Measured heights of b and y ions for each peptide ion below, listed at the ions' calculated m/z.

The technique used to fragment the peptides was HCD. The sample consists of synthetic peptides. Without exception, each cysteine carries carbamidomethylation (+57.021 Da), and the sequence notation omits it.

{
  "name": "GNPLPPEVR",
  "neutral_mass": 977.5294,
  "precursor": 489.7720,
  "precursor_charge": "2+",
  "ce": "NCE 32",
  "peak_list": {"172.0717": [89, "b2"], "175.1190": [23, "y1"], "250.6450": [7, "y4++"], "269.1244": [143, "b3"], "274.1874": [70, "y2"], "299.1714": [420, "y5++"], "355.7134": [3, "y6++"], "382.2085": [24, "b4"], "403.2299": [8, "y3"], "404.2398": [40, "y7++"], "500.2827": [68, "y4"], "597.3355": [999, "y5"], "710.4196": [52, "y6"], "807.4723": [137, "y7"]}
}

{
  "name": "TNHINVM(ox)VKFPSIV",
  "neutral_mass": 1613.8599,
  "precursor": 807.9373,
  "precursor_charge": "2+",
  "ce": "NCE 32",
  "peak_list": {"231.1703": [115, "y2"], "353.1568": [999, "b3"], "415.2551": [478, "y4"], "466.2408": [379, "b4"], "562.3235": [196, "y5"], "580.2838": [174, "b5"], "600.8134": [154, "b10++"], "679.3522": [250, "b6"], "690.4185": [167, "y6"], "700.3920": [196, "y12++"], "826.3876": [199, "b7"], "925.4560": [248, "b8"], "1053.5510": [72, "b9"], "1149.6337": [88, "y10"]}
}

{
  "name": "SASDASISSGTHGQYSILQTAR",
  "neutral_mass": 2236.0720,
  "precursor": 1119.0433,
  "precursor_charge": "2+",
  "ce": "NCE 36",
  "peak_list": {"159.0764": [315, "b2"], "175.1190": [327, "y1"], "347.2037": [244, "y3"], "361.1354": [208, "b4"], "432.1725": [157, "b5"], "475.2623": [237, "y4"], "519.2045": [213, "b6"], "588.3464": [433, "y5"], "637.3360": [155, "y11++"], "788.4625": [366, "y7"], "951.5258": [463, "y8"], "1101.4807": [142, "b12"], "1136.6058": [999, "y10"], "1273.6648": [486, "y11"], "1374.7124": [156, "y12"], "1431.7339": [270, "y13"], "1518.7660": [221, "y14"], "1605.7980": [509, "y15"]}
}

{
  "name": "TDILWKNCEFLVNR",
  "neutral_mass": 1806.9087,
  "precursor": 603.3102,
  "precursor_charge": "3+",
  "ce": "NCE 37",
  "peak_list": {"175.1190": [201, "y1"], "217.0819": [666, "b2"], "289.1619": [172, "y2"], "330.1660": [325, "b3"], "388.2303": [405, "y3"], "443.2500": [44, "b4"], "501.3144": [474, "y4"], "516.2526": [17, "b8++"], "590.3006": [400, "y9++"], "629.3293": [13, "b5"], "648.3828": [576, "y5"], "683.3403": [152, "y10++"], "739.8823": [63, "y11++"], "777.4254": [233, "y6"], "796.4243": [15, "y12++"], "937.4560": [408, "y7"], "1051.4989": [999, "y8"], "1160.5405": [14, "b9"], "1179.5939": [277, "y9"], "1365.6732": [65, "y10"]}
}

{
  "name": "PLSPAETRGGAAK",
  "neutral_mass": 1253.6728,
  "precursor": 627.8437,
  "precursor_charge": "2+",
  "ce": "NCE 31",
  "peak_list": {"147.1128": [365, "y1"], "211.1441": [635, "b2"], "298.1761": [557, "b3"], "479.2592": [448, "y10++"], "522.7753": [685, "y11++"], "579.3173": [383, "y12++"], "595.3086": [488, "b6"], "957.5112": [999, "y10"], "1044.5432": [772, "y11"]}
}

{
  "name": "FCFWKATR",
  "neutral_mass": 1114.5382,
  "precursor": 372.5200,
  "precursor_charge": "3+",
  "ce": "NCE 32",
  "peak_list": {"174.1055": [2, "y3++"], "175.1190": [310, "y1"], "238.1530": [38, "y4++"], "276.1666": [242, "y2"], "308.1064": [479, "b2"], "331.1927": [159, "y5++"], "347.2037": [999, "y3"], "385.1782": [3, "b5++"], "404.7269": [158, "y6++"], "455.1747": [29, "b3"], "475.2987": [904, "y4"], "484.7422": [245, "y7++"], "641.2541": [3, "b4"], "661.3780": [658, "y5"], "808.4464": [73, "y6"]}
}

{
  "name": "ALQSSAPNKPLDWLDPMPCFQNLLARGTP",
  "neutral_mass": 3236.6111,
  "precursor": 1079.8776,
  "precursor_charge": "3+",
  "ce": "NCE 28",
  "peak_list": {"116.0706": [294, "y1"], "185.1284": [144, "b2"], "313.1870": [166, "b3"], "400.2191": [79, "b4"], "430.2408": [177, "y4"], "487.2511": [54, "b5"], "501.2780": [225, "y5"], "558.2882": [105, "b6"], "614.3621": [178, "y6"], "687.3533": [959, "y12++"], "704.8646": [61, "b13++"], "727.4461": [71, "y7"], "752.8736": [57, "y13++"], "761.4066": [56, "b14++"], "801.4000": [254, "y14++"], "841.4890": [144, "y8"], "897.4789": [54, "b9"], "969.5476": [188, "y9"], "1107.6157": [93, "b11"], "1116.6160": [187, "y10"], "1222.6426": [239, "b12"], "1276.6467": [92, "y11"], "1373.6995": [999, "y12"], "1419.7069": [50, "y25++"], "1504.7399": [78, "y13"], "1521.8060": [108, "b14"], "1601.7927": [366, "y14"], "1636.8330": [342, "b15"]}
}

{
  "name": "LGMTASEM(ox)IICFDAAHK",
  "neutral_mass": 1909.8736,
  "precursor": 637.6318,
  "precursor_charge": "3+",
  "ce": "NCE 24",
  "peak_list": {"147.1128": [70, "y1"], "171.1128": [131, "b2"], "284.1717": [57, "y2"], "302.1533": [89, "b3"], "403.2010": [92, "b4"], "424.6896": [67, "y7++"], "426.2459": [31, "y4"], "474.2381": [34, "b5"], "481.2317": [85, "y8++"], "541.2729": [33, "y5"], "675.8127": [63, "y11++"], "688.3413": [126, "y6"], "719.3287": [401, "y12++"], "754.8472": [613, "y13++"], "805.3711": [999, "y14++"], "837.3481": [66, "b8"], "848.3719": [392, "y7"], "870.8913": [319, "y15++"], "899.4020": [703, "y16++"], "950.4322": [109, "b9"], "961.4560": [169, "y8"], "1074.5400": [69, "y9"]}
}

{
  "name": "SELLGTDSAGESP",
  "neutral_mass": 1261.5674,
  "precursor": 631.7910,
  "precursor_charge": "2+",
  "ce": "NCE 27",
  "peak_list": {"116.0706": [999, "y1"], "203.1026": [773, "y2"], "217.0819": [500, "b2"], "330.1660": [632, "b3"], "443.2500": [136, "b4"], "500.2715": [54, "b5"], "820.3319": [76, "y9"], "874.4153": [111, "b9"], "931.4367": [99, "b10"], "933.4160": [80, "y10"], "1060.4794": [108, "b11"], "1147.5114": [90, "b12"]}
}

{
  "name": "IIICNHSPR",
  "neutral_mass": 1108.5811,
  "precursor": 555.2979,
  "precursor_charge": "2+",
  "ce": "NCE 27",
  "peak_list": {"227.1754": [436, "b2"], "272.1717": [102, "y2"], "340.2595": [48, "b3"], "359.2037": [168, "y3"], "385.6718": [127, "y6++"], "442.2138": [999, "y7++"], "496.2627": [100, "y4"], "498.7558": [370, "y8++"], "610.3056": [143, "y5"], "751.3920": [44, "b6"], "770.3362": [415, "y6"], "838.4240": [89, "b7"], "883.4203": [845, "y7"], "996.5043": [29, "y8"]}
}

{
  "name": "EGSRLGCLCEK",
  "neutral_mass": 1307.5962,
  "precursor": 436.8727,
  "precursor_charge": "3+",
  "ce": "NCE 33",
  "peak_list": {"147.1128": [225, "y1"], "187.0713": [6, "b2"], "218.5967": [18, "y3++"], "275.1387": [46, "y4++"], "276.1554": [262, "y2"], "355.1540": [61, "y5++"], "380.6740": [2, "b7++"], "430.2045": [5, "b4"], "436.1860": [999, "y3"], "518.2573": [50, "y8++"], "549.2701": [596, "y4"], "561.7734": [132, "y9++"], "590.2841": [194, "y10++"], "709.3008": [192, "y5"], "760.3406": [5, "b7"], "766.3222": [150, "y6"], "873.4247": [2, "b8"], "879.4063": [25, "y7"], "1033.4553": [13, "b9"]}
}

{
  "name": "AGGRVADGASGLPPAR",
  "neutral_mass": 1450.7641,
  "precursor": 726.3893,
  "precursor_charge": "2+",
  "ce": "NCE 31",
  "peak_list": {"129.0659": [39, "b2"], "175.1190": [294, "y1"], "342.1884": [129, "b4"], "440.2616": [364, "y4"], "627.3209": [999, "b7"], "697.3992": [38, "y7"], "825.4577": [962, "y9"], "899.4330": [125, "b11"], "940.4847": [165, "y10"], "1011.5218": [176, "y11"], "1012.5170": [476, "b12"], "1110.5902": [150, "y12"], "1277.6597": [100, "b15"]}
}

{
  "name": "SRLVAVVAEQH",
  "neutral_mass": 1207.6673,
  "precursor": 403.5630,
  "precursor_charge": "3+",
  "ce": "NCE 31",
  "peak_list": {"156.0768": [945, "y1"], "242.6112": [22, "y4++"], "244.1404": [42, "b2"], "264.1686": [16, "b5++"], "284.1353": [117, "y2"], "292.1454": [32, "y5++"], "357.2245": [54, "b3"], "413.1779": [143, "y3"], "456.2929": [171, "b4"], "484.2150": [601, "y4"], "527.3300": [999, "b5"], "583.2834": [237, "y5"], "626.3984": [807, "b6"], "682.3519": [25, "y6"], "725.4669": [43, "b7"]}
}

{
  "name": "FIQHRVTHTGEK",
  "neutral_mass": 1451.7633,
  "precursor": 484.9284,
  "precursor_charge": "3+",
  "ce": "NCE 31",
  "peak_list": {"147.1128": [242, "y1"], "261.1598": [110, "b2"], "333.1768": [91, "y3"], "434.2245": [105, "y4"], "532.7834": [270, "y9++"], "571.2834": [86, "y5"], "596.8127": [999, "y10++"], "653.3547": [355, "y11++"], "653.8362": [216, "b11++"]}
}